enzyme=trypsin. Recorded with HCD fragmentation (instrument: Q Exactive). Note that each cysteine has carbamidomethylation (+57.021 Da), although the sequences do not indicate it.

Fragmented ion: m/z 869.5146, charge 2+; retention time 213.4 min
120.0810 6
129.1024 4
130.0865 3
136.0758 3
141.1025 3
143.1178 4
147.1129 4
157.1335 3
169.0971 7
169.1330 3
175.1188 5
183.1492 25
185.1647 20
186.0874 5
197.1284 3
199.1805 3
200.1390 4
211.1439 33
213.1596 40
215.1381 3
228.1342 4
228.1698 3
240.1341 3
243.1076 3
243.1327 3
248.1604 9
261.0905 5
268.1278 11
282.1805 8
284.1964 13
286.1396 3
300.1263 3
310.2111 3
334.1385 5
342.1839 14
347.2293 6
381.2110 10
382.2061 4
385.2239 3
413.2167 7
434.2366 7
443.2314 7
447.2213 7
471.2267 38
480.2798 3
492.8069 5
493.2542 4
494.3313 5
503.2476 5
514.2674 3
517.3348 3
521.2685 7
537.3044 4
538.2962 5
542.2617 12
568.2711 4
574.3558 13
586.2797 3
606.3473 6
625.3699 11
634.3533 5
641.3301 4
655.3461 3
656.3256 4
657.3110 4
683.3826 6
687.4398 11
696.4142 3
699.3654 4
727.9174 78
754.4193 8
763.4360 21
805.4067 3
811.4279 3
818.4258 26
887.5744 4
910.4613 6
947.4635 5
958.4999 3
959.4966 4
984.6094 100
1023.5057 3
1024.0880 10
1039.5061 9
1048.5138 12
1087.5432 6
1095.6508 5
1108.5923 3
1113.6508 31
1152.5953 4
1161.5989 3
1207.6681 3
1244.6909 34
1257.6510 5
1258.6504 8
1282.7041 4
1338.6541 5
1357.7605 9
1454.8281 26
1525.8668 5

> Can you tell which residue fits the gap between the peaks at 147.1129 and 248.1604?
With a residue mass of 101.0477, threonine (T) matches the gap of 101.0475.

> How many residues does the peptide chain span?
It contains 17 residues.

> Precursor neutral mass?
1737.015 Da, where the mass equals 2 times (m/z − 1.00728).

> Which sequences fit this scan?
VLAPLMEPSILGGIVTK
Confidence: firm, 99%

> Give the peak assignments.
- 984.6094: y10
- 727.9174: y14^2+
- 213.1596: b2
- 471.2267: PLME internal
- 1244.6909: y12
- 211.1439: PL internal
- 1113.6508: y11
- 1454.8281: y14
- 183.1492: PL-CO internal
- 763.4360: y15^2+
- 185.1647: a2
- 342.1839: PLM internal
- 574.3558: y6
- 284.1964: b3
- 625.3699: b6
- 687.4398: y7
- 248.1604: y2
- 282.1805: LAP internal
- 754.4193: b7
- 169.0971: AP internal
- 347.2293: y3
- 261.0905: ME internal
- 492.8069: y10^2+
- 1525.8668: y15
- 494.3313: b5
- 147.1129: y1
- 228.1342: LGG internal
- 129.1024: y1-H2O
- 141.1025: AP-CO internal
- 130.0865: y1-NH3
- 517.3348: y5